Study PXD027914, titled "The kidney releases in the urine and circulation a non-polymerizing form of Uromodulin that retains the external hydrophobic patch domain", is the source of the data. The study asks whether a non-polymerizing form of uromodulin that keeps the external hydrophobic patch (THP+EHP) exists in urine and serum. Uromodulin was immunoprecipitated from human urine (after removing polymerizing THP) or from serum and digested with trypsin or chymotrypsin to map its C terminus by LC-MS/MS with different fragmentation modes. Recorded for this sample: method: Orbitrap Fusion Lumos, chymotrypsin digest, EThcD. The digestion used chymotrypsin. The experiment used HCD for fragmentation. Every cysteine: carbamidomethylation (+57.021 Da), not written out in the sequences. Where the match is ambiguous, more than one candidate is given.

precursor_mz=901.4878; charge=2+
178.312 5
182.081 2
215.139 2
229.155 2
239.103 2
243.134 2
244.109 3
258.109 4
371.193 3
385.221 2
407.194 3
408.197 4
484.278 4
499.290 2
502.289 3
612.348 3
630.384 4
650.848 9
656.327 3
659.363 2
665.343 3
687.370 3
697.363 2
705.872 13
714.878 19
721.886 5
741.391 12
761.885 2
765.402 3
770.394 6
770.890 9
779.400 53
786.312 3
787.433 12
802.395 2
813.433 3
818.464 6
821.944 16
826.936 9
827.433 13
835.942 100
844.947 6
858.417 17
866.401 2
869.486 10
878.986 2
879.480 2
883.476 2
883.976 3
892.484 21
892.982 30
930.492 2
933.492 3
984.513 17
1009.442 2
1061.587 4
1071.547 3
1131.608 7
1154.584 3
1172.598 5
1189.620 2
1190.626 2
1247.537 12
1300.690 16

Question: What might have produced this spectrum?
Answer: LDRNLEKN(deam)STKQEIL (secure)

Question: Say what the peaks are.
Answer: 215.139 = int LE-CO, 243.134 = int LE, 258.109 = int QE, 371.193 = int QEI, 385.221 = b(3), 484.278 = y(4)-H2O, 499.290 = int KQEI, 502.289 = y(4), 612.348 = b(5), 630.384 = y(5), 650.848 = b(11)^2, 705.872 = b(12)-H2O^2, 714.878 = b(12)^2, 741.391 = b(6), 770.394 = b(13)-H2O^2, 770.890 = b(13)-NH3^2, 779.400 = b(13)^2, 787.433 = y(13)^2, 818.464 = y(7), 826.936 = b(14)-H2O^2, 827.433 = b(14)-NH3^2, 835.942 = b(14)^2, 844.947 = y(14)^2, 869.486 = b(7), 892.484 = prec-H2O^2, 892.982 = prec-NH3^2, 933.492 = y(8), 984.513 = b(8), 1061.587 = y(9), 1071.547 = b(9), 1154.584 = b(10)-H2O, 1172.598 = b(10), 1190.626 = y(10), 1300.690 = b(11)